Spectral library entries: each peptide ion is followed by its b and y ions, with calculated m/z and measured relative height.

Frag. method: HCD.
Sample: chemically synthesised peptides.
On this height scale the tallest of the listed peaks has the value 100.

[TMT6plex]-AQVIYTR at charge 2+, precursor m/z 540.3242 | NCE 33
(175.119 83) y1
(276.167 9) y2
(301.207 31) b1
(429.266 38) b2
(439.230 10) y3
(528.334 92) b3
(552.314 13) y4
(641.418 100) b4
(651.382 16) y5
(779.441 30) y6
(804.482 52) b5
(905.529 28) b6

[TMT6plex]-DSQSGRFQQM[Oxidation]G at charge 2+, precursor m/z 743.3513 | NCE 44
(223.075 9) y2
(345.197 100) b1
(430.725 49) b6++
(432.229 35) b2
(504.259 9) b7++
(560.288 55) b3
(568.288 33) b8++
(632.318 11) b9++
(647.320 35) b4
(704.341 31) b5
(860.442 2) b6
(1007.511 5) b7

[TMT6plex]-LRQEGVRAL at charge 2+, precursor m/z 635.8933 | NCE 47
(132.102 46) y1
(203.139 37) y2
(343.254 72) b1
(359.240 26) y3
(378.732 68) b4++
(407.243 48) b5++
(499.355 38) b2
(515.330 100) y5
(534.827 47) b7++
(756.457 42) b4
(772.431 49) y7
(813.478 30) b5
(912.546 59) b6

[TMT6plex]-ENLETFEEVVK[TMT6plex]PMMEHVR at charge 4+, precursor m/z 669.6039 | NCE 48
(175.119 24) y1
(274.187 5) y2
(359.213 34) b1
(411.246 20) y3
(473.256 100) b2
(540.289 3) y4
(586.340 61) b3
(628.844 10) y8++
(671.329 6) y5
(678.378 11) y9++
(715.382 66) b4
(727.912 4) y10++
(792.434 4) y11++
(802.370 6) y6
(816.430 31) b5
(856.955 3) y12++
(899.423 32) y7
(963.498 5) b6
(1092.541 3) b7
(1221.584 2) b8
(1355.749 2) y9

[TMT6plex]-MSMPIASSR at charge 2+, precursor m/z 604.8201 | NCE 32
(175.119 55) y1
(262.151 7) y2
(349.183 6) y3
(361.211 40) b1
(420.220 7) y4
(448.243 38) b2
(533.304 4) y5
(579.283 100) b3
(630.357 56) y6
(676.336 9) b4
(761.397 29) y7
(789.420 53) b5
(848.429 72) y8
(860.457 44) b6
(947.489 22) b7
(1034.521 20) b8

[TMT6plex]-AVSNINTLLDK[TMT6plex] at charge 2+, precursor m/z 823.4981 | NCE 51
(301.207 100) b1
(376.276 31) y1
(400.276 43) b2
(487.308 31) b3
(491.303 7) y2
(601.351 37) b4
(604.387 4) y3
(714.435 7) b5
(717.471 1) y4
(828.478 7) b6

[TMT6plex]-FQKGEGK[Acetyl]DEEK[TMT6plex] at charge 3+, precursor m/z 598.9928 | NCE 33
(317.200 11) b3++
(345.710 2) b4++
(375.198 1) y4++
(376.276 58) y1
(410.232 5) b5++
(438.742 2) b6++
(460.250 8) y5++
(488.761 4) y6++
(505.318 58) y2
(523.795 10) b7++
(581.309 15) b8++
(633.392 18) b3
(634.361 58) y3
(645.830 2) b9++
(690.414 6) b4
(710.351 1) b10++
(749.388 100) y4
(819.456 22) b5
(876.478 10) b6
(919.493 8) y5
(976.515 20) y6
(1046.583 2) b7
(1105.557 2) y7
(1162.579 4) y8

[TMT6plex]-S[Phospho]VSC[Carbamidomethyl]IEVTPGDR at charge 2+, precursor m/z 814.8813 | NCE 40
(175.119 100) y1
(290.146 3) y2
(347.167 1) y3
(397.169 14) b1
(444.220 45) y4
(545.268 12) y5
(583.269 2) b3
(644.336 23) y6
(743.300 3) b4
(773.379 8) y7
(856.384 2) b5
(886.463 5) y8
(985.426 2) b6
(1046.494 5) y9
(1133.526 9) y10
(1232.594 5) y11

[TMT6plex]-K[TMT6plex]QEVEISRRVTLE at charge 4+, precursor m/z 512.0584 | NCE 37
(148.060 43) y1
(261.145 14) y2
(294.218 14) b1++
(358.247 14) b2++
(422.768 79) b3++
(472.302 43) b4++
(476.957 7) b8+++
(487.293 64) y8++
(536.824 100) b5++
(593.366 7) b6++
(601.349 21) y10++
(729.899 14) y12++

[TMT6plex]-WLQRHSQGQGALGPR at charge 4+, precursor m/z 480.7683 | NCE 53
(136.589 5) y2++
(165.100 1) y3++
(175.119 86) y1
(221.642 1) y4++
(272.172 29) y2
(317.522 5) b5+++
(329.193 100) y3
(346.533 7) b6+++
(407.250 40) b4++
(408.226 6) b8+++
(416.250 74) b1
(442.277 57) y4
(475.780 14) b5++
(502.275 2) y14+++
(513.314 9) y5
(519.296 11) b6++
(529.334 39) b2
(570.336 26) y6
(583.325 5) b7++
(611.836 4) b8++
(657.392 22) b3
(675.865 2) b9++
(813.493 5) b4

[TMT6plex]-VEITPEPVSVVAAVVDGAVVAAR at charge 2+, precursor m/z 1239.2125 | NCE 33
(175.119 11) y1
(246.156 2) y2
(329.239 31) b1
(416.262 3) y4
(458.281 77) b2
(571.365 68) b3
(643.389 97) y7
(672.413 100) b4
(758.416 3) y8
(857.484 9) y9
(898.508 27) b6
(956.552 9) y10
(1027.589 5) y11
(1094.630 3) b8
(1098.627 13) y12
(1197.695 13) y13
(1379.798 3) b11
(1383.795 9) y15
(1579.917 22) y17
(1806.012 38) y19
(1835.036 3) b16
(1907.060 5) y20

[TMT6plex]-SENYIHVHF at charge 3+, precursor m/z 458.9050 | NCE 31
(166.086 16) y1
(270.140 9) y4++
(303.145 59) y2
(317.202 9) b1
(326.682 3) y5++
(402.214 10) y3
(408.214 2) y6++
(446.245 31) b2
(487.251 20) b6++
(536.785 5) b7++
(539.273 27) y4
(560.288 100) b3
(605.314 2) b8++
(652.357 9) y5
(723.351 62) b4
(836.435 32) b5
(973.494 10) b6
(1072.562 5) b7